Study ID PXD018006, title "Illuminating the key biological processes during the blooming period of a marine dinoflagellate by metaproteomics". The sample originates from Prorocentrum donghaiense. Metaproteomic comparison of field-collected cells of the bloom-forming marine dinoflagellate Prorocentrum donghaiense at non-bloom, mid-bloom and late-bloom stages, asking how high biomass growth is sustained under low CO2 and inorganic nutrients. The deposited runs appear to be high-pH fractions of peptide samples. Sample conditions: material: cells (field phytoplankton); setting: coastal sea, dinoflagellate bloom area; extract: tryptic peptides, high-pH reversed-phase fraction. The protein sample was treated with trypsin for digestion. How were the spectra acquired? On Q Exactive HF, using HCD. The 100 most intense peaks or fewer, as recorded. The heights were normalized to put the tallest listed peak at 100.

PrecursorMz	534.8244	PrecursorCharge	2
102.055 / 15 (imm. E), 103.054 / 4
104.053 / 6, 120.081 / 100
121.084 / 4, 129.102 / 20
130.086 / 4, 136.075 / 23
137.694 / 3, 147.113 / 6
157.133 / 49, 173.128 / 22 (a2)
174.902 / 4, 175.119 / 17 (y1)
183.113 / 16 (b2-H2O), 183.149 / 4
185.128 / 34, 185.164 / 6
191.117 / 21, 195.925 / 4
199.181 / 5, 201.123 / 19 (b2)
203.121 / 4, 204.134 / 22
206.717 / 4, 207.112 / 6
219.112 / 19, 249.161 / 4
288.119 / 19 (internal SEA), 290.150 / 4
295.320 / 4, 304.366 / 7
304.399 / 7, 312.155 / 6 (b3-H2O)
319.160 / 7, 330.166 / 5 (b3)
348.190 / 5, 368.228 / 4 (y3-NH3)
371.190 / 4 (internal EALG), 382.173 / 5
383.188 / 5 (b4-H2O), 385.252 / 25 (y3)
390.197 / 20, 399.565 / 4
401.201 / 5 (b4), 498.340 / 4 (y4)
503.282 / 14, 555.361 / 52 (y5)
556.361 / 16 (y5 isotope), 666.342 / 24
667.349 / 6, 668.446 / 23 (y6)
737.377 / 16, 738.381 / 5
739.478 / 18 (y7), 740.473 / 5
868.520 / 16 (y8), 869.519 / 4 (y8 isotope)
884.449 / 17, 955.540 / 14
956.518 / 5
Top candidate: LSEALGLPLR
Certainty: 0.99
Not ruled out: none
Modifications: none
Calculated monoisotopic mass: 1067.6339 Da
Precursor mass error: +0.3 ppm
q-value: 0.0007
From protein: Peptidase M1 leukotriene A4 hydrolase/aminopeptidase C-terminal domain-containing protein (PCOR1329_LOCUS33243, A0ABN9SWF6)
Location: 97-106
Precursor neutral mass: 1067.634 Da
Residues whose order the peaks leave open: L1-S2, P8-L9